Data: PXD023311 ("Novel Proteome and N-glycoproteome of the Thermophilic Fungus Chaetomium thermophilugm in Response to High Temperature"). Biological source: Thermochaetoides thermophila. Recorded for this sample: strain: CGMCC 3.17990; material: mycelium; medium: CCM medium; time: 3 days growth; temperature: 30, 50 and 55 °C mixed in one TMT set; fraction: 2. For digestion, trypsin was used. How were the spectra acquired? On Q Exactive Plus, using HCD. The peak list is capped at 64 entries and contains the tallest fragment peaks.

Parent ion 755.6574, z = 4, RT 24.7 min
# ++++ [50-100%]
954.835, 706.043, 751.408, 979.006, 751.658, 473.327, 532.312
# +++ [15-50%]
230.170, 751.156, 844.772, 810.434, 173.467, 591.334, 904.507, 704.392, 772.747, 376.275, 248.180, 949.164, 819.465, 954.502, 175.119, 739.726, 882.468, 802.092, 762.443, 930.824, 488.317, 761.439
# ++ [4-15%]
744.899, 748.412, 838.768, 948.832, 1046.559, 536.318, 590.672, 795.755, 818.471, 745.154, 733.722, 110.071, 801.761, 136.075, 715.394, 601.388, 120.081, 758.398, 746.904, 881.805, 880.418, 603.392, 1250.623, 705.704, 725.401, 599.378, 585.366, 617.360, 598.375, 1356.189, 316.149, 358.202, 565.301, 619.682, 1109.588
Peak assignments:
  175.119 y1 +R
  488.317 y4 +LLS
  617.360 y5 +E
  704.392 y6 +S
  904.507 y8 +TV
  1250.623 y12
  979.006 y16 2+
  810.434 y18 3+ +K[TMT6plex]D
  881.805 y20 3+ +VD
  591.334 b3 +[TMT6plex]-FVD
  532.312 b5 2+ +K[TMT6plex]D
  536.318 b8 3+ +GK[TMT6plex]E
  590.672 b9 3+ +Y
  619.682 b10 3+ +S
  706.043 b13 3+ +GSD
  739.726 b14 3+ +T
  772.747 b15 3+ +V
  801.761 b16 3+ +S
  844.772 b17 3+ +E
  882.468 b18 3+ +L
  949.164 b20 3+ +LS
  751.156 precursor-H2O 4+
  751.408 precursor-NH3 4+
  316.149 int(DTV)
  120.081 imm(F)
  136.075 imm(Y)
  230.170 whole tag
  751.658 precursor-NH3 4+ M+1
  802.092 b16 3+ M+1
Possible peptides:
1. [TMT6plex]-FVDK[TMT6plex]DGK[TMT6plex]EYSGSDTVSELLSR: confident, 99%
Mods: a TMT 6/10/11-plex tag on the N-terminus, a TMT 6/10/11-plex tag on K4 and a TMT 6/10/11-plex tag on K7
Precursor mass error: -3.8 ppm
Explained intensity: 57%
Backbone bonds with an ion: 13 of 20
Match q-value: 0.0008